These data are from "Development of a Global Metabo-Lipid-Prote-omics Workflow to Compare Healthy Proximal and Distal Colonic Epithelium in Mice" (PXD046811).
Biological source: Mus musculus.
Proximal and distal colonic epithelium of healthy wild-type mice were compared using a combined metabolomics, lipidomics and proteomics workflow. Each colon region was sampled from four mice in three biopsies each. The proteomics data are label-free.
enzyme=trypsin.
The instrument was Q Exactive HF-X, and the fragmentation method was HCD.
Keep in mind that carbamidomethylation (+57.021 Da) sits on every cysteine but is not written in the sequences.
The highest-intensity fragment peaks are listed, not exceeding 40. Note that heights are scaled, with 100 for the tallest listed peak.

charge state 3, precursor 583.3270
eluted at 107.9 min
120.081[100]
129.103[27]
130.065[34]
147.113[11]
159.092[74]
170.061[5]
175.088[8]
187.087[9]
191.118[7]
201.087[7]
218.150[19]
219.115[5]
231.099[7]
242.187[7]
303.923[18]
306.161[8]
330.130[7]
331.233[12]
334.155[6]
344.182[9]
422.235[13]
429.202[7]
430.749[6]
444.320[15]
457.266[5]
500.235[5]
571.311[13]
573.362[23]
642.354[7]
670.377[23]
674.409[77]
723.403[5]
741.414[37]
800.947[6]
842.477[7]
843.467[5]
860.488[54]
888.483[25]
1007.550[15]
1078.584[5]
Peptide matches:
#1 LKAEEVAFWTELLAK, 99%
Calculated mass: 1746.9556 Da
Explained intensity: 87%
Neutral mass: 1746.959 Da
Ion assignments: y1 (147.113); y2 (218.150); y3 (331.233); y4 (444.320); y5 (573.362); y6 (674.409); y7 (860.488); y7²⁺ (430.749); y8 (1007.550); y9 (1078.584); b2 (242.187); b5 (571.311); b6 (670.377); b7 (741.414); b8 (888.483); y1-H2O (129.103); y7-H2O (842.477); y7-NH3 (843.467); y7-NH3²⁺ (422.235); b7-H2O (723.403); int AF-CO (191.118); int AE (201.087); int AF (219.115); int TE (231.099); int FW-CO (306.161); int AEE (330.130); int FW (334.155); int TEL (344.182); int AEEV (429.202); int TELL (457.266); imm(F) (120.081); imm(W) (159.092)